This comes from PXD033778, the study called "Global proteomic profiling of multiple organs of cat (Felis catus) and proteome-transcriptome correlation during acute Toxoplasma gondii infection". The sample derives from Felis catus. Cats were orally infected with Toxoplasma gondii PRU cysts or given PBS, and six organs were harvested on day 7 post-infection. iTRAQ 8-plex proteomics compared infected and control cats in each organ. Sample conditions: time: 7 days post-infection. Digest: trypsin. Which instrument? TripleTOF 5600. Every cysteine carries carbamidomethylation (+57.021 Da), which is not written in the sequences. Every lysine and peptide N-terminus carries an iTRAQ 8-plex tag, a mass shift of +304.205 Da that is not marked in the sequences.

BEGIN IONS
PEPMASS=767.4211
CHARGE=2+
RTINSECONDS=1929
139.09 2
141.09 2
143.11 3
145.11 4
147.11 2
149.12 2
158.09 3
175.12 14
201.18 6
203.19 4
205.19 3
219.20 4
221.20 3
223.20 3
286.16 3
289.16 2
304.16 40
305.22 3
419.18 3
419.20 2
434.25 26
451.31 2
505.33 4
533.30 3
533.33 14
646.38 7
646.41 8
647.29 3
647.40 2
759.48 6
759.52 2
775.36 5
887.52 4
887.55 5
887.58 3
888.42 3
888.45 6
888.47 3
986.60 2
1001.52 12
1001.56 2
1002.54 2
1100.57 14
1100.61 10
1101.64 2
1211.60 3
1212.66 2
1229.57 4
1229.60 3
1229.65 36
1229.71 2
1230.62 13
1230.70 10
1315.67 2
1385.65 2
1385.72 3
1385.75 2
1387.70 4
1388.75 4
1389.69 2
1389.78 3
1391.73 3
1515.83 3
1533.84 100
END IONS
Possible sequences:
#1 EVLLQVEDER (secure)
Modifications: only the fixed ones
Molecular formula: C59[13C]7H112N17[15N]O23
Monoisotopic mass: 1532.8353 Da
Fragment matches: {"precursor": 1533.84, "y2": 304.16, "b1": 434.25, "y9": 1100.57, "y1": 175.12, "b2": 533.33, "y8": 1001.52, "b8": 1230.70, "b3": 646.41, "b4": 759.48, "y7": 888.45, "b5": 887.55, "y6": 775.36, "a2": 505.33, "y3": 419.18, "y1-NH3": 158.09, "y5": 647.29, "y2-H2O": 286.16, "b6": 986.60, "b8-H2O": 1212.66}